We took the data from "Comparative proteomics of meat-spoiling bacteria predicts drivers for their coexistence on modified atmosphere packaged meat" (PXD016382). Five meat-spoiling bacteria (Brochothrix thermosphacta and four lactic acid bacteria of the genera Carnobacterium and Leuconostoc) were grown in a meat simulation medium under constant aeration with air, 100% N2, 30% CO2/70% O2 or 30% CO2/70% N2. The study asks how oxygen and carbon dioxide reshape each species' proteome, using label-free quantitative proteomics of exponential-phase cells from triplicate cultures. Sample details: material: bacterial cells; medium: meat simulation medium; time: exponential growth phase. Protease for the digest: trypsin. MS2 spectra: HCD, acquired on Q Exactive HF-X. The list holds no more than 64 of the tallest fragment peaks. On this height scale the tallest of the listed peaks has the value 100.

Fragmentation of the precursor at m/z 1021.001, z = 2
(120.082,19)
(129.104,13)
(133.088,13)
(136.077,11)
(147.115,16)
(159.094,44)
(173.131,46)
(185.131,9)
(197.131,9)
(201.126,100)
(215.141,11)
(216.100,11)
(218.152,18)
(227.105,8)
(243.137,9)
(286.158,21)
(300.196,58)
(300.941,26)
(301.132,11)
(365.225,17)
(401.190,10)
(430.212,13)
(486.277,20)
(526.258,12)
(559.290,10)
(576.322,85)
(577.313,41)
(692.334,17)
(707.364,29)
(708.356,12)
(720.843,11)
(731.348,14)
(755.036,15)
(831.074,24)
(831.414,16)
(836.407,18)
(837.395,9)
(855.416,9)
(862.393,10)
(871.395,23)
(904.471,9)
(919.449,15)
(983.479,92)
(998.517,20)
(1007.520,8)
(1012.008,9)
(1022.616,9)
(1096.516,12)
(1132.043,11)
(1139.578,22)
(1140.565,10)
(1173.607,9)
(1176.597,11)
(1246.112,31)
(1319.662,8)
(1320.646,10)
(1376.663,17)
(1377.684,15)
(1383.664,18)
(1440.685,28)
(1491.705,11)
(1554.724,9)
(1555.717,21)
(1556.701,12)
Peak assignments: 147.115 y1 +K, 218.152 y2 +A, 365.225 y3 +F, 576.322 y5 +PN, 707.364 y6 +M, 836.407 y7 +E, 983.479 y8 +F, 1139.578 y10 +GV, 1383.664 y12 +PM(+15.99), 692.334 y12++, 1440.685 y13 +G, 720.843 y13++, 1555.717 y14 +N(+0.98), 871.395 y15++ +W, 201.126 b2 +TV, 300.196 b3 +V, 486.277 b4 +W, 129.104 y1-H2O, 559.290 y5-NH3, 1319.662 y12-CH4SO, 1491.705 y14-CH4SO, 862.393 y15-H2O++, 173.131 a2, 286.158 internal VW, 401.190 internal VWN(+0.98), 430.212 internal PNFA, 120.082 F immonium, 159.094 W immonium
Plausible peptides:
1) TVVWN(+0.98)GPM(+15.99)GVFEMPNFAK	medium, 80%
2) TVVWNGPM(+15.99)GVFEMPNFAK selected as M+1	very low, 15%
Measured neutral mass: 2039.987 Da